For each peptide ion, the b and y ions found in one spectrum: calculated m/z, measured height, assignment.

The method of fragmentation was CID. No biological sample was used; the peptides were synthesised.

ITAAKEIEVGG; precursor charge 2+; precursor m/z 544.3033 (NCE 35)
215.139 (14) (b2)
232.129 (11) (y3)
243.158 (5) (b5 2+)
286.176 (4) (b3)
357.213 (11) (b4)
361.172 (12) (y4)
401.719 (2) (y8 2+)
428.742 (14) (b8 2+)
437.237 (14) (y9 2+)
474.256 (4) (y5)
478.277 (100) (b9 2+)
485.308 (16) (b5)
487.761 (49) (y10 2+)
506.787 (77) (b10 2+)
603.298 (12) (y6)
614.351 (7) (b6)
727.435 (32) (b7)
731.393 (14) (y7)
802.430 (9) (y8)
856.477 (53) (b8)
873.468 (58) (y9)
955.546 (27) (b9)
974.515 (5) (y10)

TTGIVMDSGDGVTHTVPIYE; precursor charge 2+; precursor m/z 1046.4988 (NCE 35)
311.124 (5) (y2)
472.277 (2) (b5)
521.261 (55) (y4)
603.317 (2) (b6)
620.329 (1) (y5)
718.344 (3) (b7)
736.838 (1) (b15 2+)
786.372 (6) (b16 2+)
805.376 (3) (b8)
834.898 (6) (b17 2+)
858.436 (4) (y7)
860.398 (2) (y16 2+)
862.398 (1) (b9)
891.441 (15) (b18 2+)
916.940 (2) (y17 2+)
945.451 (4) (y18 2+)
959.483 (10) (y8)
972.972 (16) (b19 2+)
977.424 (5) (b10)
995.975 (1) (y19 2+)
1115.573 (8) (y10)
1133.514 (5) (b12)
1230.600 (3) (y11)
1234.562 (2) (b13)
1287.622 (5) (y12)
1371.621 (2) (b14)
1374.654 (7) (y13)
1472.669 (3) (b15)
1489.681 (8) (y14)
1571.737 (100) (b16)
1620.721 (8) (y15)
1719.789 (5) (y16)
1781.874 (5) (b18)

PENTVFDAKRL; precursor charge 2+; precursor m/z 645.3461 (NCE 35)
227.103 (12) (b2)
288.203 (7) (y2)
341.146 (19) (b3)
375.219 (1) (y6 2+)
416.298 (6) (y3)
424.753 (8) (y7 2+)
442.193 (13) (b4)
475.277 (4) (y8 2+)
487.335 (36) (y4)
501.748 (2) (b9 2+)
532.298 (39) (y9 2+)
541.262 (15) (b5)
579.799 (51) (b10 2+)
596.820 (20) (y10 2+)
602.362 (28) (y5)
688.330 (5) (b6)
749.430 (100) (y6)
803.357 (16) (b7)
848.499 (29) (y7)
874.394 (3) (b8)
949.547 (17) (y8)
1002.489 (3) (b9)
1063.589 (25) (y9)
1192.632 (3) (y10)

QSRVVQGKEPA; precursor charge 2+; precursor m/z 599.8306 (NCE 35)
187.108 (41) (y2)
285.672 (1) (b5 2+)
315.166 (2) (y6 2+)
316.150 (6) (y3)
378.212 (5) (b7 2+)
442.259 (12) (b8 2+)
444.245 (4) (y4)
471.267 (4) (b4)
492.285 (18) (y9 2+)
501.267 (5) (y5)
506.780 (76) (b9 2+)
555.307 (74) (b10 2+)
570.336 (16) (b5)
629.325 (7) (y6)
698.394 (19) (b6)
755.416 (6) (b7)
827.462 (1) (y8)
883.511 (84) (b8)
1012.553 (100) (b9)

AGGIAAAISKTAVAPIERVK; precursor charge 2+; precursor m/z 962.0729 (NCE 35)
299.171 (1) (b4)
370.208 (4) (b5)
402.282 (8) (y3)
441.246 (13) (b6)
471.274 (1) (b11 2+)
512.283 (23) (b7)
531.325 (4) (y4)
542.330 (1) (y10 2+)
556.327 (3) (b13 2+)
625.367 (22) (b8)
640.372 (3) (b15 2+)
644.409 (3) (y5)
649.893 (4) (y12 2+)
696.914 (3) (b16 2+)
706.435 (5) (y13 2+)
712.399 (8) (b9)
741.462 (83) (y6)
761.435 (1) (b17 2+)
777.472 (13) (y15 2+)
812.499 (96) (y7)
812.991 (31) (y16 2+)
839.486 (15) (b18 2+)
840.494 (12) (b10)
869.533 (8) (y17 2+)
889.020 (29) (b19 2+)
898.044 (74) (y18 2+)
911.567 (38) (y8)
926.554 (4) (y19 2+)
941.541 (24) (b11)
982.604 (40) (y9)
1012.579 (14) (b12)
1083.652 (94) (y10)
1111.647 (29) (b13)
1182.684 (27) (b14)
1211.747 (36) (y11)
1298.779 (100) (y12)
1392.821 (1) (b16)
1411.863 (37) (y13)
1482.900 (22) (y14)
1521.864 (5) (b17)
1553.937 (9) (y15)
1624.974 (5) (y16)

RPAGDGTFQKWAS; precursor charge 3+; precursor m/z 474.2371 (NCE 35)
177.087 (1) (y2)
310.164 (2) (y5 2+)
328.162 (7) (b7 2+)
383.698 (7) (y6 2+)
401.696 (11) (b8 2+)
462.732 (49) (y8 2+)
465.725 (8) (b9 2+)
491.261 (6) (y4)
497.247 (2) (b5)
520.246 (1) (y9 2+)
529.773 (3) (b10 2+)
584.275 (2) (y11 2+)
619.320 (9) (y5)
622.812 (10) (b11 2+)
655.316 (7) (b7)
658.331 (100) (b12 2+)
766.388 (3) (y6)
802.384 (1) (b8)